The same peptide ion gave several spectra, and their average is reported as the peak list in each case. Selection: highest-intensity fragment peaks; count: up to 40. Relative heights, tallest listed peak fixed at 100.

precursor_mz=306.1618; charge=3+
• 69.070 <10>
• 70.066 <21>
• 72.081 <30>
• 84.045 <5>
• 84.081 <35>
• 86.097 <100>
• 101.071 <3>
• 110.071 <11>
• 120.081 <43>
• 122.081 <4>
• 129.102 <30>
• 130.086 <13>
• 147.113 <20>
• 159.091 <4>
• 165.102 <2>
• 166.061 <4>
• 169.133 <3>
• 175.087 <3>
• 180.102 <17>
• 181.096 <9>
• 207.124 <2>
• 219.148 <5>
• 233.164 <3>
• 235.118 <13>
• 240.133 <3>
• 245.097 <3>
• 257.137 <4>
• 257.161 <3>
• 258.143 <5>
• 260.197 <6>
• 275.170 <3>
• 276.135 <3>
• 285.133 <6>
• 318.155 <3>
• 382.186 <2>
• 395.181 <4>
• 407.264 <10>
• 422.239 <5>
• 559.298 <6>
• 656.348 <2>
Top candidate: IM(+15.99)PHFQK
Confidence: 99%
Modifications: oxidation on M2
Chemical formula: C42H65N11O10S
Calculated monoisotopic mass: 915.4637 Da
Share of listed intensity explained: 74%
Bond coverage: 5 of 6
Peak annotations: 70.066 (imm. P); 84.045 (imm. Q-NH3); 84.081 (imm. K-NH3); 86.097 (imm. L/I); 101.071 (imm. Q); 110.071 (imm. H); 120.081 (imm. F); 129.102 (y1-H2O); 130.086 (y1-NH3); 147.113 (y1); 207.124 (int. PH-CO); 235.118 (int. PH); 245.097 (int. M(+15.99)P); 257.137 (int. HF-CO); 257.161 (y2-H2O); 258.143 (y2-NH3); 275.170 (y2); 276.135 (int. FQ); 285.133 (int. HF); 382.186 (int. PHF); 422.239 (y3); 559.298 (y4); 656.348 (y5)

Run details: Sample: Mus musculus. Ions fragmented via HCD.